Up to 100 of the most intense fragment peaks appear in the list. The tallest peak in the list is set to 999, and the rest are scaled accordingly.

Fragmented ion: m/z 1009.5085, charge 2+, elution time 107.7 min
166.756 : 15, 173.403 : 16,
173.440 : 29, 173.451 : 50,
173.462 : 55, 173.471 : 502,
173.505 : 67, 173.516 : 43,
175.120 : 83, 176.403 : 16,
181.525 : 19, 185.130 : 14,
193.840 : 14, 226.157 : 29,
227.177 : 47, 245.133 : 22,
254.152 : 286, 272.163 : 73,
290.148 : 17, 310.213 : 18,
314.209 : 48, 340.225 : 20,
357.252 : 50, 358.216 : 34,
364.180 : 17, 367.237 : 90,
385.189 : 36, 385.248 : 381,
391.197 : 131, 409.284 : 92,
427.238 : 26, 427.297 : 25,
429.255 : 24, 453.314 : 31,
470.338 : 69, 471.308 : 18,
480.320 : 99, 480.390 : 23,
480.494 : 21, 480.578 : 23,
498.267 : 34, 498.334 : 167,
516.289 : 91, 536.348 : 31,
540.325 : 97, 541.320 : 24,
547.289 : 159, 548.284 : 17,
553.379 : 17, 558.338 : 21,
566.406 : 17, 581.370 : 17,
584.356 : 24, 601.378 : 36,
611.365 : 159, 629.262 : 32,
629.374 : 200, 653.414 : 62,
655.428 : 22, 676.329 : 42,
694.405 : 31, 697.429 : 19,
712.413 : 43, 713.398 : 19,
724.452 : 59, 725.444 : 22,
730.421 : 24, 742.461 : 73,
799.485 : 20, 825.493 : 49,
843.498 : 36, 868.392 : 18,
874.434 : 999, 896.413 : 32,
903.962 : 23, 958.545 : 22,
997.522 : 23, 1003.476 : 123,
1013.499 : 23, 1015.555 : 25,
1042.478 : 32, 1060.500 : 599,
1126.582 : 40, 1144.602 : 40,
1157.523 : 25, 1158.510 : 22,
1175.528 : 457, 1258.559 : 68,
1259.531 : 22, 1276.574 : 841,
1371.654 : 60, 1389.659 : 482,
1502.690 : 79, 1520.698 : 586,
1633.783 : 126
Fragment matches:
- 175.12: y1 +R
- 290.15: y2 +D
- 391.20: y3 +T
- 547.29: y5 +GV
- 676.33: y6 +E
- 874.43: y8 +PT
- 1003.48: y9 +E
- 1060.50: y10 +G
- 1175.53: y11 +D
- 1276.57: y12 +T
- 1389.66: y13 +L
- 1520.70: y14 +M
- 1633.78: y15 +I
- 272.16: b3 +ASI
- 385.25: b4 +L
- 498.33: b5 +I
- 629.37: b6 +M
- 742.46: b7 +L
- 1015.56: b10 +TDG
- 1144.60: b11 +E
- 1157.52: y11-H2O
- 1158.51: y11-NH3
- 1258.56: y12-H2O
- 1371.65: y13-H2O
- 1502.69: y14-H2O
- 254.15: b3-H2O
- 367.24: b4-H2O
- 480.32: b5-H2O
- 611.37: b6-H2O
- 724.45: b7-H2O
- 825.49: b8-H2O
- 1126.58: b11-H2O
- 357.25: a4
- 470.34: a5
- 601.38: a6
- 227.18: IL internal
- 245.13: IM internal
- 314.21: SIL internal
- 358.22: LIM internal
- 427.30: SILI internal
Peptide call: ASILIMLTDGEPTEGVTDR - 99%
Mods: none
Molecular formula: C85H144N22O32S
Calculated monoisotopic mass: 2017.0038 Da
Error: -0.7 ppm
Matched intensity: 77%
Bonds covered: 14 of 18
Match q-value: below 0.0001
Neutral mass: 2017.002 Da
Order not shown by the fragments: A1-I3, P12-T13, G15-V16

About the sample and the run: This one is from Sus scrofa. Experimental condition: material: vocal fold; treatment: native (not decellularized). Digestion protease: trypsin. Which instrument? Orbitrap Fusion.